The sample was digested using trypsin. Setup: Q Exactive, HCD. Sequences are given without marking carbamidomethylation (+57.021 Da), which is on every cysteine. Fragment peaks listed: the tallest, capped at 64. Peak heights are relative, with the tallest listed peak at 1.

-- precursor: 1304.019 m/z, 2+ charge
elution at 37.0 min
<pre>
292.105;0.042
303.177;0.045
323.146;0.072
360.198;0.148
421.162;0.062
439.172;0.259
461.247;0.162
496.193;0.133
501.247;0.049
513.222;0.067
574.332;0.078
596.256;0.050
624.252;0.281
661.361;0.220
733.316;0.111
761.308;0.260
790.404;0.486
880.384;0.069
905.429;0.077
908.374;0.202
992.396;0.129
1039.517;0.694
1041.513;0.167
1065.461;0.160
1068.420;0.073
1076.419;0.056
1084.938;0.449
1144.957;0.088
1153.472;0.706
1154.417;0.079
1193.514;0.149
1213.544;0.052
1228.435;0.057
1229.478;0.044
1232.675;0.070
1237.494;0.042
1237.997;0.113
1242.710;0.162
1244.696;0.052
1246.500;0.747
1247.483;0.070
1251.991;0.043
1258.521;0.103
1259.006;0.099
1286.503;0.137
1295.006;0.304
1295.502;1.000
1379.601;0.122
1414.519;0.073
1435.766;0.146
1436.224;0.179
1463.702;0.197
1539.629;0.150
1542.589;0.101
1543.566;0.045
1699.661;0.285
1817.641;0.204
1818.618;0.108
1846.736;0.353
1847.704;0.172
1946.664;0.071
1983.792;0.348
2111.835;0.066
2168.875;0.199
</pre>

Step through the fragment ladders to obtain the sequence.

In neutral form, the 2+ precursor at m/z 1304.019 has a mass of 2606.023 Da.

y series (read from the C-terminus; start 19.018, water plus a proton):
y2 303.177: +284.159 = maybe Q + R; order not shown
y3 360.198: +57.021 = G
y4 461.247: +101.049 = T
y5 574.332: +113.085 = L/I
y6 661.361: +87.029 = S
y7 790.404: +129.043 = E
y8 905.429: +115.025 = D
y9 1065.461: +160.032 = C(+57.02)
y10 1193.514: +128.053 = Q
y11 1379.601: +186.087 = W
y12 1539.629: +160.028 = C(+57.02)
y13 1699.661: +160.032 = C(+57.02)
y14 1846.736: +147.075 = F
y15 1983.792: +137.056 = H
y16 2111.835: +128.043 = Q
y17 2168.875: +57.040 = G
The whole peptide (MH+) lies 438.16 above the last y ion, matching a gap that this step does not resolve

The b series goes from the N-terminus, and its starting value is a proton (1.007):
b? 439.172: +438.165 = a gap that this step does not resolve
b? 496.193: +57.021 = G
b? 624.252: +128.059 = Q
b? 761.308: +137.056 = H
b? 908.374: +147.066 = F
b? 1068.420: +160.046 = C(+57.02)
b? 1228.435: +160.015 = C(+57.02)
b? 1414.519: +186.084 = W
b? 1542.589: +128.070 = Q
b? 1817.641: +275.052 = maybe C(+57.02) + D; order not shown
b? 1946.664: +129.023 = E

These singly charged ions give only part of the sequence: [438.165]GQHFCCWQCDESLTG[284.159]. Any L could be I.

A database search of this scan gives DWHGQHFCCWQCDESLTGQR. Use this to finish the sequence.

438.165: DWH, 438.165 by calculation
284.159: QR, 284.160 by calculation
The peptide's calculated mass is 2606.027 Da.

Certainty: confident
Peak assignments: {"y2": 303.18, "int(HGQ)": 323.15, "y3": 360.20, "b3-H2O": 421.16, "b3": 439.17, "y4": 461.25, "b4": 496.19, "y5": 574.33, "a5": 596.26, "b5": 624.25, "y6": 661.36, "a6": 733.32, "b6": 761.31, "y7": 790.40, "a7": 880.38, "y8": 905.43, "b7": 908.37, "y15^2+": 992.40, "y9": 1065.46, "b8": 1068.42, "y17-NH3^2+": 1076.42, "y17^2+": 1084.94, "y18-NH3^2+": 1144.96, "y18^2+": 1153.47, "y10": 1193.51, "b9": 1228.44, "y19-H2O^2+": 1237.49, "y19-NH3^2+": 1238.00, "y19^2+": 1246.50, "parent-H2O^2+": 1295.01, "parent-NH3^2+": 1295.50, "y11": 1379.60, "b10": 1414.52, "y12": 1539.63, "b11": 1542.59, "y13": 1699.66, "b13": 1817.64, "y14": 1846.74, "b14": 1946.66, "y15": 1983.79, "y16": 2111.84, "y17": 2168.88}